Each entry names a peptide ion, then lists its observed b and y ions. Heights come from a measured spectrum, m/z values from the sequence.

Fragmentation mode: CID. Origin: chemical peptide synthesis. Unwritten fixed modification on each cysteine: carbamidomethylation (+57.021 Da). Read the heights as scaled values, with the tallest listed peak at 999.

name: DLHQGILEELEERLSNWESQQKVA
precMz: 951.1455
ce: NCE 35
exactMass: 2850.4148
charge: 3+
peak_mz: [1179.600,1243.630,1094.548,906.468,1268.109,1096.535,908.963,1204.080,1038.006,664.341,787.900,1032.013,494.236,660.367,366.177,838.436,1151.090,973.484,781.894,1289.648,1140.051,1035.510,1277.637,777.425,1148.595,1332.157,723.378,852.421,551.257,938.974,789.410,1089.532,1312.159,1176.564,975.489,445.277,1406.680,317.218,639.322,395.209,573.336,645.328,1368.701,1574.792,1675.865,545.270,1762.897,518.259,1445.750,389.216,574.801,1876.940,1562.781,276.132,1381.691,287.171,488.248,1945.961]
y: [999,647,355,327,285,273,147,141,135,130,126,116,103,88,86,86,84,79,78,75,71,66,63,62,61,57,56,51,48,48,47,43,41,38,29,18,15,15,12,12,11,8,8,8,8,8,7,7,7,6,5,5,4,4,2,2,2,1]
ion: ["y20++","y21++","y18++","b8","b21++","b18++","y15++","b20++","y17++","b6","y13++","b17++","b4","y6","b3","b14++","y19++","y16++","b13++","y11","b19++","b9","b11","b7","b10","b22++","y12++","y14++","b5","b16++","y7","y9","y22++","y10","y8","y4","b12","y3","b11++","y7++","y5","y11++","y23++","y13","b14","y9++","b15","b9++","y12","b7++","b10++","b16","b13","b5++","b23++","y5++","y8++","y16"]

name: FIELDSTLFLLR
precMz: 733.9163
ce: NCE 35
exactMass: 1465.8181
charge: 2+
peak_mz: [849.519,964.546,548.355,618.313,1077.630,1206.673,919.477,661.440,603.840,762.487,705.345,503.286,390.202,261.160,401.287,1066.546,1179.630,288.203,1292.714,660.382,806.393,425.263,381.747,1319.757]
y: [999,726,563,551,514,444,321,320,311,308,265,244,218,200,199,148,134,123,113,83,79,12,9,5]
ion: ["y7","y8","y4","b5","y9","y10","b8","y5","y10++","y6","b6","b4","b3","b2","y3","b9","b10","y2","b11","y11++","b7","y7++","y6++","y11"]

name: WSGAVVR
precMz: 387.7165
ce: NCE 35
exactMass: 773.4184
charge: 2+
peak_mz: [501.246,501.314,274.119,274.187,588.346,373.256,175.119,444.293,402.177,600.314,331.140,251.161,294.677]
y: [999,999,569,569,258,110,60,58,47,16,15,2,2]
ion: ["b5","y5","b2","y2","y6","y3","y1","y4","b4","b6","b3","y5++","y6++"]

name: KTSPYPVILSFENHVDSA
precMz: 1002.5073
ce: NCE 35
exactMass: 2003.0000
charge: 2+
peak_mz: [914.467,856.954,957.983,807.420,1427.717,1118.511,886.503,1231.595,1362.730,887.936,773.419,1476.773,918.395,938.460,577.298,714.362,844.420,1233.688,1687.833,771.327,1086.619,642.284,528.241,1774.865,1005.427,1613.832,1330.664,1590.780,674.351,317.182,1875.912,414.235,616.301,617.348,500.297,391.182,503.217]
y: [999,782,510,496,358,328,259,207,168,156,147,115,113,110,103,94,92,90,89,82,76,72,63,37,33,27,24,19,17,16,14,9,8,8,6,5,2]
ion: ["b16++","b15++","b17++","b14++","y13","y10","b8","y11","b12","y16++","b7","b13","y8","y17++","b5","y13++","y15++","b11","y15","y7","b10","y6","y5","y16","y9","b14","y12","y14","b6","b3","y17","b4","y11++","b11++","b9++","y4","y9++"]

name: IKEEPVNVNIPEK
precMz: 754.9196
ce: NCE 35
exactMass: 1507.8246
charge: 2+
peak_mz: [1009.568,1136.631,1267.653,373.208,698.378,1138.610,500.271,600.335,813.446,371.229,699.404,242.186,909.504,1023.547,1362.726,696.393,486.292,912.515,597.324,505.287,568.819,810.436,634.330,276.155,1233.684,617.346,512.277,569.809,455.256,350.205,407.227,1395.748]
y: [999,707,587,454,338,266,172,118,104,93,89,79,72,68,65,55,55,54,41,37,34,30,24,17,16,13,10,9,5,4,2,1]
ion: ["y9","b10","y11","y3","y12++","y10","b4","y5","y7","b3","y6","b2","b8","b9","b12","b6","y4","y8","b5","y9++","b10++","b7","y11++","y2","b11","b11++","b9++","y10++","b8++","y6++","y7++","y12"]

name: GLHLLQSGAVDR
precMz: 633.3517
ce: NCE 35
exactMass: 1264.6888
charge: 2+
peak_mz: [845.448,548.299,732.363,958.532,604.305,534.340,421.256,308.172,290.146,517.273,662.398,749.430,1091.584,460.251,976.557,877.489,389.214,806.452,1095.591,546.296,423.227,439.248,375.219,302.656]
y: [999,919,708,558,489,463,420,388,280,249,241,182,96,92,86,65,55,45,22,18,4,4,3,1]
ion: ["y8","y10++","y7","y9","y6","b5","b4","b3","y2","y5","b6","b7","b11","y4","b10","b9","y3","b8","y10","b11++","y8++","b9++","b7++","y6++"]

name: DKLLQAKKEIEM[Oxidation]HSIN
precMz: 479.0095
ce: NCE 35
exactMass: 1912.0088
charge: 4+
peak_mz: [594.326,556.631,470.236,470.297,557.303,439.227,463.295,527.620,527.816,834.443,558.771,519.608,430.203,244.129,658.337,357.213,835.451,669.393,584.358,598.356,617.271,389.908,415.548,648.880,246.145,746.314,790.927,399.248,299.682,622.819,494.724,333.177,352.213,722.367,722.397,797.488,778.909,179.110,309.139,309.199,335.200,481.914,481.934,925.583,235.622,235.652,859.398]
y: [999,565,473,473,471,338,331,178,178,80,56,46,38,32,28,26,24,22,21,18,18,17,14,13,13,12,11,10,9,9,7,7,6,6,6,5,3,3,3,3,2,1,1,1,1,1,1]
ion: ["b15+++","b14+++","y4","b4","y14+++","y11+++","b8++","b13+++","b9++","b14++","y9++","y13+++","y7++","b2","y11++","b3","y14++","b6","b10++","b5","y5","b10+++","y10+++","b11++","y2","y6","b13++","b7++","b5++","y10++","y8++","y3","b9+++","y12++","b12++","b7","y13++","b3++","y5++","b8+++","b6++","y12+++","b12+++","b8","y4++","b4++","y7"]

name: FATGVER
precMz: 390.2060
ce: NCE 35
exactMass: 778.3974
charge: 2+
peak_mz: [561.299,219.113,460.251,320.160,281.153,304.162,632.336,403.230,476.250,175.119,605.293,377.182,316.672]
y: [999,428,172,106,65,55,47,28,25,22,16,13,2]
ion: ["y5","b2","y4","b3","y5++","y2","y6","y3","b5","y1","b6","b4","y6++"]

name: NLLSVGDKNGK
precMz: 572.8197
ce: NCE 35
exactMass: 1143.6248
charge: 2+
peak_mz: [804.421,459.256,618.321,917.505,341.218,515.798,717.389,446.272,228.134,561.299,699.367,527.319,428.250,471.256,318.177,998.527,359.198,414.235,941.505,204.134,827.462,281.153,584.340,1030.589]
y: [999,711,499,493,410,284,273,260,175,168,136,131,111,103,89,68,47,47,41,38,37,13,11,7]
ion: ["y8","y9++","y6","y9","b3","y10++","y7","y4","b2","y5","b7","b5","b4","b9++","y3","b10","y7++","b8++","b9","y2","b8","y5++","b6","y10"]

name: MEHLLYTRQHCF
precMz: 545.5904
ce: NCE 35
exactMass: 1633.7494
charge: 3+
peak_mz: [687.840,752.362,655.327,619.311,562.769,326.117,398.149,506.227,511.233,735.342,261.090,624.317,586.798,1124.531,463.176,591.234,848.383,424.695,1011.447,1172.588,787.381,747.336,444.718,166.086,1044.530,374.171,888.428,1237.615,199.578,394.194,256.120,1309.647,296.121,1374.674]
y: [999,334,275,237,190,166,131,107,104,86,84,58,47,34,32,29,25,25,25,21,16,14,13,9,5,5,4,4,4,2,2,2,1,1]
ion: ["y10++","y11++","b10++","y9++","y8++","y2","b3","y7++","b4","b11++","b2","b5","b9++","y8","y3","y4","y6","y6++","y7","b9","b6","y5","b7++","y1","b8","y5++","b7","y9","b3++","b6++","b4++","b10","y4++","y10"]

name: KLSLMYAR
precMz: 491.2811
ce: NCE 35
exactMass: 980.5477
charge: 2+
peak_mz: [740.376,853.460,540.260,653.344,409.219,242.186,442.302,573.343,175.119,807.443,329.218,736.406,427.234,246.156,327.176,287.175,404.225,368.707]
y: [999,688,175,125,97,88,37,34,27,26,22,15,13,12,5,4,3,2]
ion: ["y6","y7","y4","y5","y3","b2","b4","b5","y1","b7","b3","b6","y7++","y2","y5++","b5++","b7++","b6++"]

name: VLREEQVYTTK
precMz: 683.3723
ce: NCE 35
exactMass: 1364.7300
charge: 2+
peak_mz: [1017.536,854.473,1118.584,1219.632,512.271,755.405,349.208,627.346,248.160,997.484,739.398,611.340,369.261,559.796,868.441,633.838,498.303,577.296,509.272,427.740,610.320,1153.585,378.206,213.160,370.203,314.177,499.245,1266.669,306.174]
y: [999,906,623,385,374,313,268,255,173,132,128,105,99,77,75,73,67,60,35,35,34,23,19,18,15,11,6,2,1]
ion: ["b8","b7","b9","b10","y4","b6","y3","b5","y2","y8","y6","y5","b3","b9++","y7","y10++","b4","y9++","b8++","b7++","b10++","y9","b6++","b2","y6++","b5++","y8++","y10","y5++"]